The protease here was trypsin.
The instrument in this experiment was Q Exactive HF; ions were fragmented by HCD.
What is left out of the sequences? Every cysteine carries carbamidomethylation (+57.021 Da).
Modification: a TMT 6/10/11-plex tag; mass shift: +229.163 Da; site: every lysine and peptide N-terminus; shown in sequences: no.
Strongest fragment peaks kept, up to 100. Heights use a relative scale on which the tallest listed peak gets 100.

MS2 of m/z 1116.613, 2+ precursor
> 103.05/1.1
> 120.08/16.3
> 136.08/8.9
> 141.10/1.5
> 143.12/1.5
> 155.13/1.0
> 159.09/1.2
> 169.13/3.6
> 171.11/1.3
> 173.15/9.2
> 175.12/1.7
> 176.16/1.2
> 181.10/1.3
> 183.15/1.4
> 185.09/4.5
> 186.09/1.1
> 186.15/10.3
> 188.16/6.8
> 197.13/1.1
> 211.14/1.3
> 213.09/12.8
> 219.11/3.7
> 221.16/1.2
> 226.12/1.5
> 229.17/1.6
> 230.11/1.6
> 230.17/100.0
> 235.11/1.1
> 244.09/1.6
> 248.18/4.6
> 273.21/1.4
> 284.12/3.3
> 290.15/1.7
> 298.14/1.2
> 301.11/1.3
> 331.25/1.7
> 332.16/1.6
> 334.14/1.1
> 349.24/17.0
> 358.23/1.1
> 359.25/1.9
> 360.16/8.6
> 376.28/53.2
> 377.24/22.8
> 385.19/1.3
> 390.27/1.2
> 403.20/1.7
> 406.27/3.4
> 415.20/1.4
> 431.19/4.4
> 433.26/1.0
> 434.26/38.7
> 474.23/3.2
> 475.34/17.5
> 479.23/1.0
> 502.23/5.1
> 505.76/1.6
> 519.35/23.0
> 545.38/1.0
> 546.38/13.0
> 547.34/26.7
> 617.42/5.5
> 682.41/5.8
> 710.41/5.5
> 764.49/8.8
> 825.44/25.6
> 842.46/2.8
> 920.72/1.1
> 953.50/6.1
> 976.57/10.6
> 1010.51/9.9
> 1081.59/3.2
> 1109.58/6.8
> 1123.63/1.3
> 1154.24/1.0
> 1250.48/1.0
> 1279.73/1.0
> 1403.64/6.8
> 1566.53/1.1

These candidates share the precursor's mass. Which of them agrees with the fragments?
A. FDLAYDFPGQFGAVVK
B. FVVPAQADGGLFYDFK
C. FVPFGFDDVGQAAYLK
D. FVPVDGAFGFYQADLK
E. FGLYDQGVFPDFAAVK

E
b and y ions matched: 3 for A, 2 for B, 2 for C, 2 for D and 16 for E.

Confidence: high, 99%
Peaks accounted for: 120.08 [immonium F]; 136.08 [immonium Y]; 143.12 [int. GL-28]; 171.11 [int. GL]; 185.09 [int. PD-28]; 186.09 [int. QG]; 213.09 [int. PD]; 219.11 [int. FA]; 230.17 [cleaved tag]; 244.09 [int. DQ]; 290.15 [int. FAA]; 301.11 [int. DQG]; 334.14 [int. DFA]; 349.24 [a1]; 359.25 [y1-17]; 360.16 [int. FPD]; 376.28 [y1]; 377.24 [b1]; 406.27 [a2]; 431.19 [int. PDFA]; 434.26 [b2]; 475.34 [y2]; 502.23 [int. PDFAA]; 519.35 [a3]; 546.38 [y3]; 547.34 [b3]; 617.42 [y4]; 682.41 [a4]; 710.41 [b4]; 764.49 [y5]; 825.44 [b5]; 953.50 [b6]; 976.57 [y7]; 1010.51 [b7]; 1081.59 [a8]; 1109.58 [b8]; 1123.63 [y8]; 1279.73 [y10]